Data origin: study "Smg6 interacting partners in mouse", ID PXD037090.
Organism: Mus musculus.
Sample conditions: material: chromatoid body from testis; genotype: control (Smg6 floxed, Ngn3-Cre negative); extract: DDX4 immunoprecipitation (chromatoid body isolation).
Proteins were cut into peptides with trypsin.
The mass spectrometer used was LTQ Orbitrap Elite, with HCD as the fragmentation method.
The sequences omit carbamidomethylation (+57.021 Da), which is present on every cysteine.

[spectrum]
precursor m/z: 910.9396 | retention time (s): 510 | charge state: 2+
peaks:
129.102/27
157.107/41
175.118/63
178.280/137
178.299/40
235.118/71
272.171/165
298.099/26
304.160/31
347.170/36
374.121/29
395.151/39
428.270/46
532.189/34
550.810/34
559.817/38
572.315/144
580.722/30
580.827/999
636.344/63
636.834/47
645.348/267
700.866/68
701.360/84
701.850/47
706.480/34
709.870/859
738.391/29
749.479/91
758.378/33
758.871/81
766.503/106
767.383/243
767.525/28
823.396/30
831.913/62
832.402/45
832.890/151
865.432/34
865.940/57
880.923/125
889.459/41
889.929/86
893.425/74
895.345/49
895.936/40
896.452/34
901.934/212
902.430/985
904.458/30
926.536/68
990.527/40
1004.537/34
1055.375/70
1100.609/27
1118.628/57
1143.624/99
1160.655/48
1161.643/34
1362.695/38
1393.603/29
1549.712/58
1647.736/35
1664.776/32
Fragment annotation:
175.118,y1
272.171,y2
428.270,y3
766.503,y6
926.536,y7
1160.655,y9
580.827,y9²⁺
645.348,y10²⁺
709.870,y11²⁺
767.383,y12²⁺
831.913,y13²⁺
532.189,b5
895.345,b8
1055.375,b9
1393.603,b12
1549.712,b13
157.107,y1-H2O
749.479,y6-NH3
1143.624,y9-NH3
572.315,y9-NH3²⁺
636.344,y10-H2O²⁺
636.834,y10-NH3²⁺
700.866,y11-H2O²⁺
701.360,y11-NH3²⁺
758.378,y12-H2O²⁺
758.871,y12-NH3²⁺
823.396,y13-NH3²⁺
901.934,p-H2O²⁺
902.430,p-NH3²⁺
235.118,internal PH
298.099,internal HC
374.121,internal EDE
395.151,internal PHC
Leading candidate: SAEDEEPHCPLKRPR - 0.99
PTMs: only the fixed ones
Calculated mass: 1819.8635 Da
Precursor error: +0.6 ppm
Intensity explained: 78%
Bonds covered: 10 of 14
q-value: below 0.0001
Protein match: HDGF like 1 (Hdgfl1, Q2VPR5)
Location: 213-227
Protein's organism: Mus musculus
Order not shown by the fragments: S1-A2, P7-H8, P10-K12